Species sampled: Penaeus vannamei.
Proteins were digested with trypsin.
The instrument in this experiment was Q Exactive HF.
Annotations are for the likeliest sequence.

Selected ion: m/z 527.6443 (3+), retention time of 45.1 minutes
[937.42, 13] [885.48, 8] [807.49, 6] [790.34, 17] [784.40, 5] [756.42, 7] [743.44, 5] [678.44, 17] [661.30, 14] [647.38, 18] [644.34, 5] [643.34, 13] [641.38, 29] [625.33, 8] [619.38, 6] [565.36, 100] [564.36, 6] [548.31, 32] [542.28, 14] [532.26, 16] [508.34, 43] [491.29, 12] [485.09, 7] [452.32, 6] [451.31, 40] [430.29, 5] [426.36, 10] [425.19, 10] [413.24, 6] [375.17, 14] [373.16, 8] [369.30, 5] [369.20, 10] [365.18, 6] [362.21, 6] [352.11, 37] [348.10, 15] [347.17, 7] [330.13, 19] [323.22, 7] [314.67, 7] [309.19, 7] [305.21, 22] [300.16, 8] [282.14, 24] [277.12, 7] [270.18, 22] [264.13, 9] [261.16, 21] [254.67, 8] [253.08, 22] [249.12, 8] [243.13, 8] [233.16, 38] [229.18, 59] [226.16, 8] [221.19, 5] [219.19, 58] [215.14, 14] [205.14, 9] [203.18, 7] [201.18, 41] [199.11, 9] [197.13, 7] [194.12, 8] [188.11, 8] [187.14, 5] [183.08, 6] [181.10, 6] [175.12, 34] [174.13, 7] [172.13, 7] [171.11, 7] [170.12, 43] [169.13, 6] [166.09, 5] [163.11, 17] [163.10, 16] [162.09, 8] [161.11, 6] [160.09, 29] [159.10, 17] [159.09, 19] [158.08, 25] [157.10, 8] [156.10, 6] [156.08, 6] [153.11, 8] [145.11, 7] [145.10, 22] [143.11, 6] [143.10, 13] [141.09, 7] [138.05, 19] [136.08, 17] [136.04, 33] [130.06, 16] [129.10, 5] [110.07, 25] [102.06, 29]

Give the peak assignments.
565.36: y(3)
508.34: y(2)
451.31: y(1)
233.16: a(2)
102.06: imm E
282.14: int. TPT-H2O
305.21: intact tag
261.16: b(2)
678.44: y(4)
542.28: int. PTTLE
643.34: b(6)-H2O
254.67: y(2)^2
885.48: b(8)-H2O
300.16: int. TPT
226.16: y(1)^2
756.42: b(7)-H2O
807.49: y(5)
362.21: b(3)
413.24: int. LTPT

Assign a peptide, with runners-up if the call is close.
FLTPTTLELGGK[+304.2054]
Confidence in the match: 99%